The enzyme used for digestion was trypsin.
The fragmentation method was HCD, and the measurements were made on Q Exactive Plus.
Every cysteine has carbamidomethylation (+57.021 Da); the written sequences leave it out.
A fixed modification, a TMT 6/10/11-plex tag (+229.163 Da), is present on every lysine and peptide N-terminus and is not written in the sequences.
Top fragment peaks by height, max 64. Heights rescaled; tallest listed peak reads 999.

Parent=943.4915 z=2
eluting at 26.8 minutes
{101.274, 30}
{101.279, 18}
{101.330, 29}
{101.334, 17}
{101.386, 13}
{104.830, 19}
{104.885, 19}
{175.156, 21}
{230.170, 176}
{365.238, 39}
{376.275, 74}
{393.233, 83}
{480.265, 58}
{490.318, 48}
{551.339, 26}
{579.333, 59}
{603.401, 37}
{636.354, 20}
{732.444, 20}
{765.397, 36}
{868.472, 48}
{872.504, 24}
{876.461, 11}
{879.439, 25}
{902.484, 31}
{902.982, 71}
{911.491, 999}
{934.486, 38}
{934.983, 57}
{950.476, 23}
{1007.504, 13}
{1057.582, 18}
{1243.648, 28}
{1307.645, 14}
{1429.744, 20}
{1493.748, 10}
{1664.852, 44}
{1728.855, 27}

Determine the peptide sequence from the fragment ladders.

The precursor at m/z 943.4915 with charge 2+ has a neutral mass of 1884.968 Da.

With water plus a proton (19.018) as the starting point, the y ladder from the C-terminus reads:
y1 376.275: +357.257 = K(+229.16)
y2 490.318: +114.043 = N
y3 603.401: +113.083 = L/I
y4 732.444: +129.043 = E
y(n) 1307.645: +575.201 = unidentified residues
y(n) 1493.748: +186.103 = perhaps S + V (order unknown)
MH+ - last y ion: 392.23 = Y with the terminal +229.16

Reading the b ions from the N-terminus, with a proton (1.007) as the start:
b1 393.233: +392.226 = Y with the terminal +229.16
b2 480.265: +87.032 = S
b3 579.333: +99.068 = V
b4 636.354: +57.021 = G
b5 765.397: +129.043 = E
b6 879.439: +114.042 = N
b7 950.476: +71.037 = A
b8 1007.504: +57.028 = G

From b 1007.504, y 732.444 and the neutral mass: 147.03 = M(+15.99)

YSVGENAGM(ox)ELNK is the matched peptide, and its calculated mass is 1884.966 Da. The ladders do not distinguish L from I.

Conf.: 0.99
Annotation:
230.170	tag ion
365.238	a(1)
376.275	y(1)
393.233	b(1)
480.265	b(2)
490.318	y(2)
551.339	a(3)
579.333	b(3)
603.401	y(3)
636.354	b(4)
732.444	y(4)
765.397	b(5)
872.504	y(6)-CH4SO
879.439	b(6)
911.491	p-CH4SO^2+
934.486	p-H2O^2+
934.983	p-NH3^2+
950.476	b(7)
1007.504	b(8)
1057.582	y(8)-CH4SO
1243.648	y(10)-CH4SO
1307.645	y(10)
1429.744	y(12)-CH4SO
1493.748	y(12)